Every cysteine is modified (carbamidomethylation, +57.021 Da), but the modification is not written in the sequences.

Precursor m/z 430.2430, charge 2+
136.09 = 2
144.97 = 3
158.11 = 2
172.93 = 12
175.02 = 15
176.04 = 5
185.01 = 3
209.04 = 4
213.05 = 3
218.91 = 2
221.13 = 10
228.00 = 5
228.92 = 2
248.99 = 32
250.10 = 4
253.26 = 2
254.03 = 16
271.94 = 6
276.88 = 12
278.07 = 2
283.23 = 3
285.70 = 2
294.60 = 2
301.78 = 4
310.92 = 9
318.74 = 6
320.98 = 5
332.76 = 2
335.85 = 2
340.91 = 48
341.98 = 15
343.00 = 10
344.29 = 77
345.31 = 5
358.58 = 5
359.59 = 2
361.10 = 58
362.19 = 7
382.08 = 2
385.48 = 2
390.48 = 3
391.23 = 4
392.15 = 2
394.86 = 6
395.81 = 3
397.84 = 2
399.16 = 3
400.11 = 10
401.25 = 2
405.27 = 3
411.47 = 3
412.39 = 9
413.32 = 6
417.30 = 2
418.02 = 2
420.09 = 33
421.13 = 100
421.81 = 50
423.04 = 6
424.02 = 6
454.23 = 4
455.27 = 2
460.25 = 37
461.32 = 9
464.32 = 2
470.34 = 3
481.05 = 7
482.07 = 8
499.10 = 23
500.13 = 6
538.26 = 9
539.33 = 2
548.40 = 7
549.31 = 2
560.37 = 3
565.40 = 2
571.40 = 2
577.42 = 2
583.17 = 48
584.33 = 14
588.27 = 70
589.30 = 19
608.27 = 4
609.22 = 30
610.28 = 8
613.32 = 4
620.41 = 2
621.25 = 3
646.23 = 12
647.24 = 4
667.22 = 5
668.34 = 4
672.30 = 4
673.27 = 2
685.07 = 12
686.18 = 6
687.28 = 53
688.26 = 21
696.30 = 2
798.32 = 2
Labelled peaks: {"421.13": "precursor-18^2", "344.29": "y(5)^2", "588.27": "y(4)", "361.10": "y(2)", "687.28": "y(5)", "460.25": "y(3)", "499.10": "b(5)", "688.26": "y(5)+i", "589.30": "y(4)+i", "254.03": "b(3)-18", "175.02": "y(1)", "172.93": "b(2)", "400.11": "b(4)", "461.32": "y(3)+i", "482.07": "b(5)-17", "362.19": "y(2)+i", "500.13": "b(5)+i", "667.22": "b(6)-18", "144.97": "a(2)", "382.08": "b(4)-18", "401.25": "b(4)+i"}
Call: ATVQVWR
Probability: 99%
PTMs: none | Molecular formula: C39H62N12O10 | Monoisotopic mass: 858.4712 Da | Backbone bonds with an ion: 5 of 6 | Order taken from the database: A1-T2

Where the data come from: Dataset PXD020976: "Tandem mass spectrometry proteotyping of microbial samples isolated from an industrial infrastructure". Microbial isolates from water of two industrial radionuclide storage pools were cultured and identified by tandem mass spectrometry proteotyping (phylopeptidomics). Each isolate proteome was analysed to determine its taxonomy, with no experimental comparison between conditions. Cleavage enzyme: trypsin. Measured on LTQ Orbitrap. Fragment m/z values are accurate only to about 0.5.